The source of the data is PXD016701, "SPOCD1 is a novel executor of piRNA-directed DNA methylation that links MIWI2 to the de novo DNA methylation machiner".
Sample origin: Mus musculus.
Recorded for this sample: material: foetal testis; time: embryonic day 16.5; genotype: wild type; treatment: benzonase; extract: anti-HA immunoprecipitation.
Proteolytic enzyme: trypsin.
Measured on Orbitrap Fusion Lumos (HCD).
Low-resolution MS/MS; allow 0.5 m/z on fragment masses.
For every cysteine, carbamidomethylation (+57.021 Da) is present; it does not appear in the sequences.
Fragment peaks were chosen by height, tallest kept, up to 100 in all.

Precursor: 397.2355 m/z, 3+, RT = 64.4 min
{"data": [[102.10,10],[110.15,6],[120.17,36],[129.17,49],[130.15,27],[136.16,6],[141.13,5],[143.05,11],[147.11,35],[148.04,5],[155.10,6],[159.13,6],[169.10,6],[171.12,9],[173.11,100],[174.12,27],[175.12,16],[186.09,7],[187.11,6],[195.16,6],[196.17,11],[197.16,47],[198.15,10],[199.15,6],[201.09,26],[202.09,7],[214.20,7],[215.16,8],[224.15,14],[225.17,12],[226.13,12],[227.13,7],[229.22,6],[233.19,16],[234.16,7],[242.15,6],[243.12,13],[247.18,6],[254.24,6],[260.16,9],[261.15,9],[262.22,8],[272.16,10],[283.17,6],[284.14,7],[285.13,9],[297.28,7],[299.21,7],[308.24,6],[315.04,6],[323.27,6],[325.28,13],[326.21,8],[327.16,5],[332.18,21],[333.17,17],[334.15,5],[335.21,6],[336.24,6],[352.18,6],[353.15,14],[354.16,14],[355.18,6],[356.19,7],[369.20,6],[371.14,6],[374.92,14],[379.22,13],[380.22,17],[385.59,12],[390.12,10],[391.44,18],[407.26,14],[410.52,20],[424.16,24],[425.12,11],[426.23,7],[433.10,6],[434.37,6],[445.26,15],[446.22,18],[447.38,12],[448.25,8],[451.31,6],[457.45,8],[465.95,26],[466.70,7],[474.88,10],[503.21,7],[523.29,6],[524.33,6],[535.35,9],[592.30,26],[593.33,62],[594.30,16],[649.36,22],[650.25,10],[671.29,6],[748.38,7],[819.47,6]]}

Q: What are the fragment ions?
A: 120.17 (imm F); 129.17 (y1-H2O); 147.11 (y1); 214.20 (a2); 224.15 (b2-H2O); 243.12 (y2-NH3); 260.16 (y2); 325.28 (y5 2+); 353.15 (b3-H2O); 371.14 (b3); 374.92 (y6 2+); 391.44 (p-H2O 3+); 407.26 (y3); 410.52 (y7 2+); 424.16 (b4-H2O); 465.95 (b8 2+ or y8-H2O 2+); 474.88 (y8 2+); 535.35 (y4); 649.36 (y5); 650.25 (y5 M+1); 748.38 (y6); 819.47 (y7)

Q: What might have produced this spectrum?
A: {"QLEAVNKFIK": "99%"}

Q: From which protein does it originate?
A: E3 ubiquitin-protein ligase RNF213 (Rnf213, E9Q555), residues 4342 to 4351 (other genes whose proteins hold it: 1).

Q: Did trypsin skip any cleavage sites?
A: Total missed: 1 (after K7).